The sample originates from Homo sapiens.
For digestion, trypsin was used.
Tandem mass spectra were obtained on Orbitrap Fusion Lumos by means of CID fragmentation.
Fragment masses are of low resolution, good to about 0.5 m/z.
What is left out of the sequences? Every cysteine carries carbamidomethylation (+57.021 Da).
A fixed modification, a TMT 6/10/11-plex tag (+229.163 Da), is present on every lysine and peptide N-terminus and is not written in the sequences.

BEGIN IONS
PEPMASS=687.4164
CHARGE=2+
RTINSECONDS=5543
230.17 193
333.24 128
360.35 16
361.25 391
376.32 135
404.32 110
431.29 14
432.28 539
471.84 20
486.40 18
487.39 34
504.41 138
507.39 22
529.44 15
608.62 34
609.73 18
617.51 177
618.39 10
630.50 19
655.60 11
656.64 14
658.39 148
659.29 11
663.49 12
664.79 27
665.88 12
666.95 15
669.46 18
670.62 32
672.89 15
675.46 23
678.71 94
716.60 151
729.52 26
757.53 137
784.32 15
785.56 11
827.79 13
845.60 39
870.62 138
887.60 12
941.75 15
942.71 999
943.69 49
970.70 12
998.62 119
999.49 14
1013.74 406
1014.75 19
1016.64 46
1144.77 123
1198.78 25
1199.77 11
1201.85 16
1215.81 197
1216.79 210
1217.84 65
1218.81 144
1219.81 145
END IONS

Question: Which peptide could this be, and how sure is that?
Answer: MAPEVLQK - 0.99

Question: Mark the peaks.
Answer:
  376.32 y(1)
  504.41 y(2)
  617.51 y(3)
  716.60 y(4)
  845.60 y(5)
  942.71 y(6)
  1013.74 y(7)
  507.39 y(7)++
  361.25 b(1)
  432.28 b(2)
  658.39 b(4)
  757.53 b(5)
  870.62 b(6)
  998.62 b(7)
  487.39 y(2)-NH3
  333.24 a(1)
  404.32 a(2)
  729.52 a(5)
  678.71 prec-H2O++
  618.39 y(3) 13C
  659.29 b(4) 13C
  943.69 y(6) 13C
  999.49 b(7) 13C
  1014.75 y(7) 13C